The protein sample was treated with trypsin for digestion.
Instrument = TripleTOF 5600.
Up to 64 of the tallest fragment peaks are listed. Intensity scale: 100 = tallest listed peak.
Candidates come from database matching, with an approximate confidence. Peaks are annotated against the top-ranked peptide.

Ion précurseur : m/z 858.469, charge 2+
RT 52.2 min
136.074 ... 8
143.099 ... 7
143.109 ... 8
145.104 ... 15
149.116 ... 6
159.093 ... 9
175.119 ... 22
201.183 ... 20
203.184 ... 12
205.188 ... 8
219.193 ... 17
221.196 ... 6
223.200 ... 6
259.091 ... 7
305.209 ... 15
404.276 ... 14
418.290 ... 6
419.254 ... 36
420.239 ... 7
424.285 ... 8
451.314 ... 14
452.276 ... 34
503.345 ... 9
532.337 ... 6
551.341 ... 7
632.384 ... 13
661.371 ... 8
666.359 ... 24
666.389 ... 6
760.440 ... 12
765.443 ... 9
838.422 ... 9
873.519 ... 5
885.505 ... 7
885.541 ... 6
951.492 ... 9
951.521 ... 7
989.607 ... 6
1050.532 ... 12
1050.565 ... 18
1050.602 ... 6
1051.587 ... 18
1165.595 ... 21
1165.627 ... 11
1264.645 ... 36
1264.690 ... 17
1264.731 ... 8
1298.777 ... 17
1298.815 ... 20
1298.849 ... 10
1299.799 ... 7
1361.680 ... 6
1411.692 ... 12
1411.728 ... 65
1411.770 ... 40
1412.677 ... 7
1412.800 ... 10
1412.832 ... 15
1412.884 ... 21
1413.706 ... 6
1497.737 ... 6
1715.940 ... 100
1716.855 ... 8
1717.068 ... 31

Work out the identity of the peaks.
175.119	y1
838.422	y6
951.492	y7
1050.565	y8
1165.595	y9
1264.690	y10
452.276	b1
551.341	b2
666.389	b3
765.443	b4
424.285	a1
1715.940	parent
136.074	immonium Y
159.093	immonium W
305.209	whole tag

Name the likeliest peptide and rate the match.
[+304.2054]-FVDVLTNWYVR (very high, 99%)

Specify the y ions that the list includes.
y1, y6, y7, y8, y9 and y10.